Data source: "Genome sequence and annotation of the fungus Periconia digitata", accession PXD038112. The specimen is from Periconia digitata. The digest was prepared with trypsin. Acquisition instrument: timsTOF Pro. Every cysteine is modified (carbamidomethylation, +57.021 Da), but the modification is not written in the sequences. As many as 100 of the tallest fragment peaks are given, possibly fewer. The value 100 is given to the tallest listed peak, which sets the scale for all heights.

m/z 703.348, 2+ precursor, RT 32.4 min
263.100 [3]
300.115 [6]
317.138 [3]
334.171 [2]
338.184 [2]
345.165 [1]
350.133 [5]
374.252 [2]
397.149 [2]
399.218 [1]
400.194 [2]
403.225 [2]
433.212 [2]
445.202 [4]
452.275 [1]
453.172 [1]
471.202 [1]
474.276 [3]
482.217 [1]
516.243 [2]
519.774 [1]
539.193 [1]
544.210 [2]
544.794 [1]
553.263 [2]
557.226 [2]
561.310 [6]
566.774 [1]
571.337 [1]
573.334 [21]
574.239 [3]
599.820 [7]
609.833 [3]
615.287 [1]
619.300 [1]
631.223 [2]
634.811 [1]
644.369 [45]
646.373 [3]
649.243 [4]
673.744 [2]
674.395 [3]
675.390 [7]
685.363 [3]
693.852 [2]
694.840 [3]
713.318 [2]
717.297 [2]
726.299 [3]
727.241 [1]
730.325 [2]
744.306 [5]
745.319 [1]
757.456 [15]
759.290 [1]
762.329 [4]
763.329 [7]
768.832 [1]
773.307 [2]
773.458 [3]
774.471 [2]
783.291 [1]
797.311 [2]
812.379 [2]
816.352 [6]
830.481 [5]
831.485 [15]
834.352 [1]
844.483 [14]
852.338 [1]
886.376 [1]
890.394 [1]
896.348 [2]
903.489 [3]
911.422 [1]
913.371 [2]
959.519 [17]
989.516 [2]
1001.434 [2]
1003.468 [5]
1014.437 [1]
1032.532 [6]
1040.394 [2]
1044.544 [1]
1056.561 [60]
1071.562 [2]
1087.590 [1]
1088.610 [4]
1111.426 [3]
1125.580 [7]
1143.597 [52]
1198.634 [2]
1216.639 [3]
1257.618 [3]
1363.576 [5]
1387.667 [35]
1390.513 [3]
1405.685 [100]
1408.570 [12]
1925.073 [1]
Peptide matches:
- FDSPDSIAGLVER [99%]
Modifications: none; Calculated mass: 1404.6885 Da; Explained intensity: 60%; Bond coverage: 9 of 12; Organism: Periconia digitata; Residues whose order the peaks leave open: F1-D2, V11-R13
Fragment matches:
| m/z | ion |
|---|---|
| 263.100 | b2 |
| 300.115 | DSP internal |
| 350.133 | b3 |
| 403.225 | y3 |
| 519.774 | y10-18^2 |
| 573.334 | y5 |
| 644.369 | y6 |
| 649.243 | b6 |
| 694.840 | prec-17^2 |
| 744.306 | b7-18 |
| 757.456 | y7 |
| 762.329 | b7 |
| 844.483 | y8 |
| 890.394 | b9 |
| 959.519 | y9 |
| 1003.468 | b10 |
| 1056.561 | y10 |
| 1125.580 | y11-18 |
| 1143.597 | y11 |
| 1405.685 | prec |
Likely interfering peptide: TSQQEGVLSLWR, charge 2, m/z 702.36; its peaks: b4 445.202, y4 561.310, y5 674.395, y6 773.458, y7 830.481, y9 1087.590